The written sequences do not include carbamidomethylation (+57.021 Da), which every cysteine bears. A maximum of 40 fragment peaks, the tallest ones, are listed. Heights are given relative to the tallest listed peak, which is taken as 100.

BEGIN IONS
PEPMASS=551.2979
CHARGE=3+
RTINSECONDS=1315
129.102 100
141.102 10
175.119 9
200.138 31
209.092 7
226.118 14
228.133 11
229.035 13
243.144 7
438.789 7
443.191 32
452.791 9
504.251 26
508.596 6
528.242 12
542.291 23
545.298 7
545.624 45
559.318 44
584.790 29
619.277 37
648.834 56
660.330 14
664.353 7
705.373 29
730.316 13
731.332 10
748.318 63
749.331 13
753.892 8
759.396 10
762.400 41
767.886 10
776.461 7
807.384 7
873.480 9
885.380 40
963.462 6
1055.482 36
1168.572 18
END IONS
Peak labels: y1 +R (175.12) | y4 +SQN (504.25) | y5 +D (619.28) | y6 +E (748.32) | y7 +H (885.38) | y7^2 (443.19) | y9 +GI (1055.48) | y9^2 (528.24) | y10 +L (1168.57) | y10^2 (584.79) | y11^2 +K (648.83) | y12^2 +I (705.37) | y13^2 +N (762.40) | b2 +KN (243.14) | b8^2 (452.79) | y6-18 (730.32) | y13-17^2 (753.89) | b2-17 (226.12) | parent-18^3 (545.30) | parent-17^3 (545.62) | int NI-28 (200.14) | int NI (228.13)
Best match: KNIKLGIHEDSQNR (99%)
Modifications: none | Calculated monoisotopic mass: 1650.8802 Da | Precursor error: -5.0 ppm | Source protein: Heat shock protein HSP 90-alpha (HSP90AA1, P07900) | Protein positions: 443-456 | Species: Homo sapiens | Precursor neutral mass: 1650.872 Da

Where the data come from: The analysed material came from Homo sapiens. The sample: material: frontal cortex; clinical group: Alzheimer's disease. Cleaved with Lys-N. Data were collected with HCD fragmentation on Orbitrap Eclipse.